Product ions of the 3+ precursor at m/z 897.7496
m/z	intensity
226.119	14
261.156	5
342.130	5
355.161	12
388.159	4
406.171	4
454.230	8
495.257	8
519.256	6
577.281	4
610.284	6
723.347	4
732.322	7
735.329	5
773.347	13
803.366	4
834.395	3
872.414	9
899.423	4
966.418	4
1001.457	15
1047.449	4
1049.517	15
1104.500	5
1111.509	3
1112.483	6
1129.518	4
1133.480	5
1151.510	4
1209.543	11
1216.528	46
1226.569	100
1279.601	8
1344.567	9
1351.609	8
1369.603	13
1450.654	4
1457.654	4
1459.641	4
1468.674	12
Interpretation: [+57.0215]-FSNLTDVDATLLEPASC[+57.0215]AC[+57.0215]HGLDK
Estimated confidence: 40%
Could also be: none of these, probability 60%
Measured neutral mass: 2690.227 Da
Labelled peaks:
b3-H2O 388.16
b3 406.17
b4 519.26
b6 735.33
b7 834.40
y9 1047.45
b10-NH3 1104.50
y12 1344.57
y13 1457.65

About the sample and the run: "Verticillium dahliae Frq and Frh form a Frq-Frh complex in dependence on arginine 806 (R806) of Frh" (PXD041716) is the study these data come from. The sample originates from Verticillium dahliae JR2. Recorded for this sample: strain: JR2; material: mycelium; medium: simulated xylem medium; time: 2 days; extract: GFP pull-down eluate. Cleavage enzyme: trypsin. The measurements were made on Q Exactive HF. Fragment peaks have been charge-reduced to 1+ wherever their charge could be determined.